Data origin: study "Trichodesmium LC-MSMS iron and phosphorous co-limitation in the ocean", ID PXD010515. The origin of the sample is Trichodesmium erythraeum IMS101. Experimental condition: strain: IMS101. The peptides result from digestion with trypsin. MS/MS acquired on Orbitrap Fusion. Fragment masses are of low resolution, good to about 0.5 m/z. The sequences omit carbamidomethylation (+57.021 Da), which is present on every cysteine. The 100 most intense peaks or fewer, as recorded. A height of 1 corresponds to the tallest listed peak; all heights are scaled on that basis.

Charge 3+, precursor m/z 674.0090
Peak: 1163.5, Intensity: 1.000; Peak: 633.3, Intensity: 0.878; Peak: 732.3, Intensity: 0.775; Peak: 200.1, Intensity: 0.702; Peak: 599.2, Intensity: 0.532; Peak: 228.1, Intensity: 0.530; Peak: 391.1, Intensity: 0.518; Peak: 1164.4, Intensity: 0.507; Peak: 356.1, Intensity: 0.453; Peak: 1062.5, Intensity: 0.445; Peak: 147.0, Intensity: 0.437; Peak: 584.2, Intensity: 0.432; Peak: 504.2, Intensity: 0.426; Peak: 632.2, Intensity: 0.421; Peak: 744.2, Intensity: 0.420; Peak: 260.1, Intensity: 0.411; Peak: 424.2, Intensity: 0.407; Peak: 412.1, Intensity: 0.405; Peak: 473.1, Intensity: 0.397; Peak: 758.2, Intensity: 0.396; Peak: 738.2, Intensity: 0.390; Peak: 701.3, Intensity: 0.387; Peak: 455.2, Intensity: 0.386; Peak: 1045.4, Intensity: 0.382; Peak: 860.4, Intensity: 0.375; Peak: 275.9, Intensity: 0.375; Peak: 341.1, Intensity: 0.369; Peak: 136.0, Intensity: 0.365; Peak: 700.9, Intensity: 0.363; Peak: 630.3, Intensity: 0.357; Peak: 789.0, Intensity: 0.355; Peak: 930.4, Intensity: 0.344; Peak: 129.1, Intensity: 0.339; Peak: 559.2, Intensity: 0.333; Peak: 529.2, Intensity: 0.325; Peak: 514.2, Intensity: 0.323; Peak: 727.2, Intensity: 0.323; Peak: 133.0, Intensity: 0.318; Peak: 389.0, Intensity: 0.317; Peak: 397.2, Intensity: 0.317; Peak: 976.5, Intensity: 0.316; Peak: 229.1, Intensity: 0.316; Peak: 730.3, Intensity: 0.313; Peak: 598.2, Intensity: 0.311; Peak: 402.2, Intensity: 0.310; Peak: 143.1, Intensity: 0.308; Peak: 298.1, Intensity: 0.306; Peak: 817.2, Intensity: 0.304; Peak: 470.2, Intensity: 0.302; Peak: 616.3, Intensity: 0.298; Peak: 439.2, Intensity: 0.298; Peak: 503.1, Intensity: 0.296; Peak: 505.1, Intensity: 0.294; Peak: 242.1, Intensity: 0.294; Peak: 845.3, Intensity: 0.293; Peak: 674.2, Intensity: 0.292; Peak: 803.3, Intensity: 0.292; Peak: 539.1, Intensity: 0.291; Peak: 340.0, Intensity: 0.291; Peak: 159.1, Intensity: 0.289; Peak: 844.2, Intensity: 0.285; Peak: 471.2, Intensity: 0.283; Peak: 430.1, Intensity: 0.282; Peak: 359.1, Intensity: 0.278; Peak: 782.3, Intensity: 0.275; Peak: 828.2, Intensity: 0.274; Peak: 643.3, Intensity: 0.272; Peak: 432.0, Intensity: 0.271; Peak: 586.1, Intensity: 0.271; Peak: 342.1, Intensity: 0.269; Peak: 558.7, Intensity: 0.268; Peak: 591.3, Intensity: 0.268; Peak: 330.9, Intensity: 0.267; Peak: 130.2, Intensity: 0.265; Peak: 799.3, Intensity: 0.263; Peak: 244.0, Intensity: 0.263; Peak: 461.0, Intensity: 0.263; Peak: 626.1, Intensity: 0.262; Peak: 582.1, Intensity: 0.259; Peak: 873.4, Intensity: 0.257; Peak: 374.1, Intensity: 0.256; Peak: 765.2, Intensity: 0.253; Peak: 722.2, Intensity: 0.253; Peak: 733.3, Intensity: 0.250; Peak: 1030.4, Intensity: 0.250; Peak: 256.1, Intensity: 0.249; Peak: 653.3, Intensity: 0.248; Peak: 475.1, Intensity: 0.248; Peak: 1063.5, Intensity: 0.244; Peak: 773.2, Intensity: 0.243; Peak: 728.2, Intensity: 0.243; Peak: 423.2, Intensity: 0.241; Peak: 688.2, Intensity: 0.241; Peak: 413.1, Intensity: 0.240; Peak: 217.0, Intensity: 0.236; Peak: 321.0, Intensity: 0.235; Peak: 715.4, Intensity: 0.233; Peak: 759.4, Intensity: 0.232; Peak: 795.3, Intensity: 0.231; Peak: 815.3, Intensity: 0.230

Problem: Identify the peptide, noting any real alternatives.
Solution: GAINIDCITSDQVEIMLK
Probability: 99%
Runners-up: -

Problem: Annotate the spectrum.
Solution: 147.0 (y1), 260.1 (y2), 391.1 (y3), 504.2 (y4), 633.3 (y5), 732.3 (y6), 860.4 (y7), 1062.5 (y9), 1163.5 (y10), 582.1 (y10++), 356.1 (b4), 584.2 (b6), 744.2 (b7), 1045.4 (b10), 815.3 (b15++), 616.3 (y5-NH3), 129.1 (b2 or y1-H2O), 242.1 (b3 or y2-H2O), 733.3 (y6 isotope), 1063.5 (y9 isotope), 1164.4 (y10 isotope)

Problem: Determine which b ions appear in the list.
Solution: b4, b6, b7, b10 and b15.

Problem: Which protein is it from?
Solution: MscS Mechanosensitive ion channel (Tery_4761, Q10VK9), residues 288 to 305.